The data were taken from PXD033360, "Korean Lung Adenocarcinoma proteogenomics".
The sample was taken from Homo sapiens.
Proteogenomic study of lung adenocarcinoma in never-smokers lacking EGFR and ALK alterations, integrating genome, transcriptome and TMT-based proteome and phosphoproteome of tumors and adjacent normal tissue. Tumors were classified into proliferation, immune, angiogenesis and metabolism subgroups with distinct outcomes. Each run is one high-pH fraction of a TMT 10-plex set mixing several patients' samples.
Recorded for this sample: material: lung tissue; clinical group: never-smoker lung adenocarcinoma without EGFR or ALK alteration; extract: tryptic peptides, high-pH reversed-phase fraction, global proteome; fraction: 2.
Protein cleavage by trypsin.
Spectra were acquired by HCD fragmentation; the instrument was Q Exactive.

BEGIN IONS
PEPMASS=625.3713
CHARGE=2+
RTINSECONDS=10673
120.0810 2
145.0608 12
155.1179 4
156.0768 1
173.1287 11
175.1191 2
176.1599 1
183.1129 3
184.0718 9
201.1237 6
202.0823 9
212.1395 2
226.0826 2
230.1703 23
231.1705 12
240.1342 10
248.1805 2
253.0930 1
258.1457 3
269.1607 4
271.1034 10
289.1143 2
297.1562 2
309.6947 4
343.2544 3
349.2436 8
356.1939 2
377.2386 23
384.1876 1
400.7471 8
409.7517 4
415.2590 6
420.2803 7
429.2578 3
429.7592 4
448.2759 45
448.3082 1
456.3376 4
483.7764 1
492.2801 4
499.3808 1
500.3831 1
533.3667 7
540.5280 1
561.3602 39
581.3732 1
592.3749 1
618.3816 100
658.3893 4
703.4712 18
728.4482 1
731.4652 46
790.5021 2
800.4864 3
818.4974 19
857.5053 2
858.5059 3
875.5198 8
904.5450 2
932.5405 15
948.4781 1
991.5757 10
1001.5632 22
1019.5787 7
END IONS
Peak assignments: y2 +LV at 231.1705; b1 +[+229.1629]-F at 377.2386; b2 +A at 448.2759; b3 +L at 561.3602; b4 +G at 618.3816; b5 +L at 731.4652; b6 +S at 818.4974; b7 +G at 875.5198; b8 +G at 932.5405; b9 +S at 1019.5787; b6-H2O at 800.4864; b7-H2O at 857.5053; b9-H2O at 1001.5632; a1 at 349.2436; a2 at 420.2803; a3 at 533.3667; a5 at 703.4712; a6 at 790.5021; a8 at 904.5450; a9 at 991.5757; int(SG) at 145.0608; int(LS-CO) at 173.1287; int(LS-H2O) at 183.1129; int(SGG-H2O) at 184.0718; int(LS) at 201.1237; int(SGG) at 202.0823; int(GLS-H2O) at 240.1342; int(GLS) at 258.1457; int(SGGS) at 289.1143; F immonium at 120.0810; tag ion at 230.1703
Candidate sequences:
1. [+229.1629]-FALGLSGGSLV (99%)
Monoisotopic mass: 1248.7281 Da
Error: -0.0 ppm
Backbone bonds with an ion: 9 of 10
Protein: 6-phosphogluconolactonase (PGLS, O95336)
Location: 41-51
Order not fixed by the main ion series: L10-V11